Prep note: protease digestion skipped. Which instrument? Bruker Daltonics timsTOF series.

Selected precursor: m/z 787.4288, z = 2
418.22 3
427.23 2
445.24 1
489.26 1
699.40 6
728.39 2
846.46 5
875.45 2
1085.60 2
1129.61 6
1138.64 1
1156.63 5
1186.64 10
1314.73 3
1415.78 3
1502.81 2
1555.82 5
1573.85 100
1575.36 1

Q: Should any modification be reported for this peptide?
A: No.

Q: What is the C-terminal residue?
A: It is lysine (K).

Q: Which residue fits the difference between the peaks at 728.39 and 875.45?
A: The two peaks differ by 147.06; this matches phenylalanine (F), residue mass 147.07.

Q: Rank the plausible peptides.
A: ASTKGPSVFPLAPSSK
Confidence: 99%

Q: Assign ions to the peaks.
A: 418.22 (y(4)), 489.26 (y(5) +A), 699.40 (y(7) +PL), 846.46 (y(8) +F), 1129.61 (y(11) +PSV), 1186.64 (y(12) +G), 1314.73 (y(13) +K), 1415.78 (y(14) +T), 1502.81 (y(15) +S), 445.24 (b(5)), 728.39 (b(8) +PSV), 875.45 (b(9) +F), 1085.60 (b(11) +PL), 1156.63 (b(12) +A), 427.23 (b(5)-H2O), 1138.64 (b(12)-H2O), 1573.85 (precursor)

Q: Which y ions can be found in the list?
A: y4, y5, y7, y8, y11, y12, y13, y14 and y15.